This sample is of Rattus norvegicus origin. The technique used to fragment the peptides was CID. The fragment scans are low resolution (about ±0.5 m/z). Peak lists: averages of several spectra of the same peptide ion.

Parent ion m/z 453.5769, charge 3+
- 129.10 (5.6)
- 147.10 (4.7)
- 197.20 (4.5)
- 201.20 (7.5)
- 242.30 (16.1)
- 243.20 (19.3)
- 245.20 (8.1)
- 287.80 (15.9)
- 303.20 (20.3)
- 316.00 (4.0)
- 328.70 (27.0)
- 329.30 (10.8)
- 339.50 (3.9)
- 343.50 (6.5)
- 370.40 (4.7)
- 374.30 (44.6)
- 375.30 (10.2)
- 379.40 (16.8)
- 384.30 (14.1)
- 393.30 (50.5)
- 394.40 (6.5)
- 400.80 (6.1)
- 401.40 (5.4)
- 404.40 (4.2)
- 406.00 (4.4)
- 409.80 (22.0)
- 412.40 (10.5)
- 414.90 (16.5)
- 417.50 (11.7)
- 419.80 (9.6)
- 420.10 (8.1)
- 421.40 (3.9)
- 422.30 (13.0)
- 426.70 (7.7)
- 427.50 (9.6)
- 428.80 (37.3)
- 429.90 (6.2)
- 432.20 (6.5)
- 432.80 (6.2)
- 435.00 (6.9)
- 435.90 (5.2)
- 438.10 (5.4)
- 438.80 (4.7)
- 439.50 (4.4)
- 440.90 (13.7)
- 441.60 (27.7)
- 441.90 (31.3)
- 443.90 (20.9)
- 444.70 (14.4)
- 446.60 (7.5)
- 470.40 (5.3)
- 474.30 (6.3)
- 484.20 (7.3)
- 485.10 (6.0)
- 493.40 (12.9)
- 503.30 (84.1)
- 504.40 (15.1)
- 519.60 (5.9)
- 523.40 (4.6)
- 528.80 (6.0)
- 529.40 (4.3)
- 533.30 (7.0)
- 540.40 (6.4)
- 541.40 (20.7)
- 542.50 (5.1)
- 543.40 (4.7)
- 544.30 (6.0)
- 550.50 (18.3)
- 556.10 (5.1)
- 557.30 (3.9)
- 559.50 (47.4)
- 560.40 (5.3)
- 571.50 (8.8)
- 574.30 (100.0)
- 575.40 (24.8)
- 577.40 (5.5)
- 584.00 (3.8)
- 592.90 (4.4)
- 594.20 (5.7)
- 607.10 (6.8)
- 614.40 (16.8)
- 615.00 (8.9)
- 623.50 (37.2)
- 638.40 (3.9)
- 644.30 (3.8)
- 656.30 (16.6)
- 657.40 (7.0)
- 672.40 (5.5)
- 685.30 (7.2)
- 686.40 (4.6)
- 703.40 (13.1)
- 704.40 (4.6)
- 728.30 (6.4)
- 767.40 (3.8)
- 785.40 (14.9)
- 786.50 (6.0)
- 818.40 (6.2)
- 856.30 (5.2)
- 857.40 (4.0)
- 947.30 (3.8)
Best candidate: IKVAEDEAEAGVK
Certainty: very strong
Modified residues: none; Chemical formula: C58H99N15O22; Protein match: Amino acid transporter heavy chain SLC3A2 (Slc3a2, Q794F9); Species: Rattus norvegicus; Residues the ladder does not order: V3-A4, G11-V12
Annotated peaks:
m/z 574.30: y6
m/z 503.30: y5
m/z 393.30: b7^2
m/z 559.50: y11^2
m/z 374.30: y4
m/z 428.80: b8^2
m/z 623.50: y12^2
m/z 328.70: b6^2
m/z 575.40: y6 13C
m/z 409.80: y8^2
m/z 541.40: b5
m/z 303.20: y3
m/z 614.40: y12-H2O^2
m/z 656.30: b6
m/z 242.30: b2
m/z 287.80: y6^2
m/z 504.40: y5 13C
m/z 785.40: b7
m/z 384.30: a4 or b7-H2O^2
m/z 703.40: y7
m/z 493.40: b9^2
m/z 412.40: b4
m/z 375.30: y4 13C
m/z 419.80: b8-H2O^2
m/z 657.40: b6 13C
m/z 474.30: y9^2
m/z 818.40: y8
m/z 528.80: b10^2
m/z 786.50: b7 13C
m/z 129.10: y1-H2O
m/z 542.50: b5 13C
m/z 147.10: y1
m/z 704.40: y7 13C
m/z 638.40: b6-H2O
m/z 767.40: b7-H2O